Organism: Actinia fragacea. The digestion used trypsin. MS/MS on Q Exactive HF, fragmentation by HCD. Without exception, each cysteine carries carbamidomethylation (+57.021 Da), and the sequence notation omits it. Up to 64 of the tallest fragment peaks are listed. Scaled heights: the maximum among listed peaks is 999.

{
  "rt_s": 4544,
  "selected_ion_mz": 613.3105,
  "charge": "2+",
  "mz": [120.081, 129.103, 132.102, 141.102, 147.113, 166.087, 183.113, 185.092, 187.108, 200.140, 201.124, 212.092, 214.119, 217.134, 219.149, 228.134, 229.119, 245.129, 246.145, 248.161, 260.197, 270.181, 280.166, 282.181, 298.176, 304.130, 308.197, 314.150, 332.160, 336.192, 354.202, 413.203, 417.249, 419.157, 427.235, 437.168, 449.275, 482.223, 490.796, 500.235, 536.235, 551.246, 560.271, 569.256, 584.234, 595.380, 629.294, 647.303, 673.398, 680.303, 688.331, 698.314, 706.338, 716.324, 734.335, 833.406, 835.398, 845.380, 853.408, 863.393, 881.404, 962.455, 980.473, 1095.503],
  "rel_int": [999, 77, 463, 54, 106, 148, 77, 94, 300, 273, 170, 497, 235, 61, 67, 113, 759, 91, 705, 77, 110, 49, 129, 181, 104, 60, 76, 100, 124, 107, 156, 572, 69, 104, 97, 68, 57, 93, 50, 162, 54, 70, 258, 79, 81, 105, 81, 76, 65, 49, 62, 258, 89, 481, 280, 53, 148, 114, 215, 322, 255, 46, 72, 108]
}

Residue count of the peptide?
11 residues long.

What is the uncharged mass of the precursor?
Neutral mass: 1224.606 Da; formula: (m/z − 1.00728) × 2.

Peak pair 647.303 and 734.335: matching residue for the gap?
The step is 87.032; serine (S) has residue mass 87.032 and matches it.

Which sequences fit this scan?
FPSIDSSFVNI
Confidence in the match: near certain, 98%

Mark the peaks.
120.08 -> imm. F | 132.10 -> y1 | 183.11 -> SI-H2O internal | 185.09 -> PS internal | 201.12 -> SI internal | 214.12 -> VN internal | 217.13 -> a2 | 228.13 -> y2-H2O | 229.12 -> y2-NH3 | 245.13 -> b2 | 246.15 -> y2 | 280.17 -> PSI-H2O internal | 298.18 -> PSI internal | 314.15 -> b3-H2O | 332.16 -> b3 | 413.20 -> PSID internal | 427.24 -> b4-H2O | 437.17 -> DSSF internal | 500.24 -> PSIDS internal | 560.27 -> b5 | 629.29 -> b6-H2O | 647.30 -> b6 | 706.34 -> a7 | 716.32 -> b7-H2O | 734.34 -> b7 | 853.41 -> a8 | 863.39 -> b8-H2O | 881.40 -> b8 | 962.46 -> b9-H2O | 980.47 -> b9

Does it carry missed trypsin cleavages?
No missed sites.